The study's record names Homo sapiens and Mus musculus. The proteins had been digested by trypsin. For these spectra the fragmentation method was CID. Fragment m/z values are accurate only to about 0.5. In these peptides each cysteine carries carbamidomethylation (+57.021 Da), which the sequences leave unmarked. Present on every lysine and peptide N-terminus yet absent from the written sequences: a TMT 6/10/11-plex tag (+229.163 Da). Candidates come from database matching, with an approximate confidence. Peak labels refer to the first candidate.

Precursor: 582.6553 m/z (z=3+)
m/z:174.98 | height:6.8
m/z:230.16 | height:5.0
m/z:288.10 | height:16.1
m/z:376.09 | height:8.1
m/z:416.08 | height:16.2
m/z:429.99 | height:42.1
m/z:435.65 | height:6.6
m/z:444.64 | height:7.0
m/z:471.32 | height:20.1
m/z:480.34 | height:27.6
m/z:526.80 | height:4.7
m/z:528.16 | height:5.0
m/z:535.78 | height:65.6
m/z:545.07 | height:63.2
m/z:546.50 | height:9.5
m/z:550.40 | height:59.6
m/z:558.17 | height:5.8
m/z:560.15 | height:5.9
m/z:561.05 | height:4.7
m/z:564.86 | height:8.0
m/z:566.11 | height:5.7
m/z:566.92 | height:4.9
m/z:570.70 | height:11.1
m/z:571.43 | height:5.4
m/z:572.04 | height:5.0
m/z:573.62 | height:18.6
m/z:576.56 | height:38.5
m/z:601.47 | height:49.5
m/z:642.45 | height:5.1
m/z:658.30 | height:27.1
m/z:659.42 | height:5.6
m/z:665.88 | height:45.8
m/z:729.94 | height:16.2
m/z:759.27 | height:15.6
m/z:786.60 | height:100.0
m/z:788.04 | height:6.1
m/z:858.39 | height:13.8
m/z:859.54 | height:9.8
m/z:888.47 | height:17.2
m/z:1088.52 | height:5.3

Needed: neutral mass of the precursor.
By the relation M = (m/z − 1.00728) × 3, M is 1744.944 Da.

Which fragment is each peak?
174.98 y1 +R, 288.10 y2 +I, 416.08 y3 +Q, 658.30 y5 +LE, 888.47 y7 +TE, 444.64 y7^2+, 759.27 b5, 858.39 b6 +V, 429.99 b6^2+, 480.34 b7^2+ +T, 1088.52 b8 +E, 601.47 b9^2+ +L, 665.88 b10^2+ +E, 729.94 b11^2+ +Q, 786.60 b12^2+ +I, 528.16 y4-NH3, 435.65 y7-H2O^2+, 471.32 b7-H2O^2+, 535.78 b8-H2O^2+, 545.07 y4 or b8^2+, 576.56 p-H2O^3+, 659.42 y5 13C, 859.54 b6 13C

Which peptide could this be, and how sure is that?
ESIAEVTELEQIR
Estimated probability: 99%

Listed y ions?
y1, y2, y3, y5 and y7.

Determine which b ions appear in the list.
b5, b6, b7, b8, b9, b10, b11 and b12.

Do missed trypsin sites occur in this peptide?
No missed sites.

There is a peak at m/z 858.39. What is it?
The ion at m/z 858.39 is b6, corresponding to the first 6 residues (ESIAEV), charge 1+.